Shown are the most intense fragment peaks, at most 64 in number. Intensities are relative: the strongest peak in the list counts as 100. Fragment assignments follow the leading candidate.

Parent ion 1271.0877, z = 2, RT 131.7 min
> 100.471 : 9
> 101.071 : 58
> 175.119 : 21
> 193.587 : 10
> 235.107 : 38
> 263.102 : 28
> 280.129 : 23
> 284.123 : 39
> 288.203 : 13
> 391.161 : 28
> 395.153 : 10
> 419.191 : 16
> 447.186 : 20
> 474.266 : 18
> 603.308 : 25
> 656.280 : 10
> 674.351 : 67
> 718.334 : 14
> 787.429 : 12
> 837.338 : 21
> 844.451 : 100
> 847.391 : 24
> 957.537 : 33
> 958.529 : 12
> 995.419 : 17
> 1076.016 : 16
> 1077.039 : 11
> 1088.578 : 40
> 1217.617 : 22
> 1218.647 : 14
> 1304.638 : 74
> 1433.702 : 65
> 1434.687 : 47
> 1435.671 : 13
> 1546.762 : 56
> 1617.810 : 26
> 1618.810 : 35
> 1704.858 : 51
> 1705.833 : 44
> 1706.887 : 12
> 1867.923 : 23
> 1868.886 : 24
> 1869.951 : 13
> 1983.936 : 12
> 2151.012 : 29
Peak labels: y1 +R at 175.12; y2 +L at 288.20; y4 +GE at 474.27; y5 +E at 603.31; y6 +A at 674.35; y7 +L at 787.43; y8 +G at 844.45; y9 +L at 957.54; y10 +M at 1088.58; y11 +E at 1217.62; y12 +S at 1304.64; y13 +E at 1433.70; y14 +L at 1546.76; y15 +A at 1617.81; y16 +S at 1704.86; y17 +Y at 1867.92; y20 +PAD at 2151.01; y20^2+ at 1076.02; b2 +DF at 263.10; b3 +Q at 391.16; b7 at 837.34; b9 +SA at 995.42; a2 at 235.11; int. PAD at 284.12; int. PADY at 447.19; Q immonium at 101.07; y15 iso1 at 1618.81
Call: DFQPADYSALESEMLGLAEGELR
Match confidence: near certain, 99%
Runners-up: none found
Mods: none | Formula: C110H169N27O40S | Share of listed intensity explained: 75% | From protein: Polyribonucleotide nucleotidyltransferase (pnp, Q1MN44) | Protein positions: 232-254 | Organism: Rhizobium johnstonii | Order taken from the database: D1-F2, P4-D6, G20-E21

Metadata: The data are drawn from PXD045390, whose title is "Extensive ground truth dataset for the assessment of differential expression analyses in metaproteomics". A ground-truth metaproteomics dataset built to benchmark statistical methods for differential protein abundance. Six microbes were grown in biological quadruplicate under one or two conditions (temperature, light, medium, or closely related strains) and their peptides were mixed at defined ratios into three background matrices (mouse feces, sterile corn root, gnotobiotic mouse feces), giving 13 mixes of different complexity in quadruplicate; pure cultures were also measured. The protease used was trypsin. Fragmentation was carried out by HCD, with Orbitrap Exploris 480 as the instrument.